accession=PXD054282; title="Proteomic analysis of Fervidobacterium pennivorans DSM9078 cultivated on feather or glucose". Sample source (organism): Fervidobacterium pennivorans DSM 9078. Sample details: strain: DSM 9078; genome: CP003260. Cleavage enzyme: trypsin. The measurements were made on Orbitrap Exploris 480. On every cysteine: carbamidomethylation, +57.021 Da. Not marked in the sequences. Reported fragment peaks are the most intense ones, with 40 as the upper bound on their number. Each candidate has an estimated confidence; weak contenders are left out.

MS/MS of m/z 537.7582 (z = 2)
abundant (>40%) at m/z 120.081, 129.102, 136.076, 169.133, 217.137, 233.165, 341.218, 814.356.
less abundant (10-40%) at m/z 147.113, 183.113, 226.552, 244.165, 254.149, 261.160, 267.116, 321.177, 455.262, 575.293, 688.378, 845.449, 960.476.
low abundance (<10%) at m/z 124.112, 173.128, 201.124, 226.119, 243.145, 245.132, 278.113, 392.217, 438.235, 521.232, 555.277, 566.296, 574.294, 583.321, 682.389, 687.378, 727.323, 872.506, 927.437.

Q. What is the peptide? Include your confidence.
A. FLSGDYASSK
Chance of being right: 0.99

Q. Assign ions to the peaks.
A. F immonium at 120.081; a2 at 233.165; y8 at 814.356; Y immonium at 136.076; y1-18 at 129.102; y3 at 321.177; y1 at 147.113; b2 at 261.160; int LS-18 at 183.113; y5 at 555.277; y7 at 727.323; y9 at 927.437; int LS-28 at 173.128; y4 at 392.217; int LS at 201.124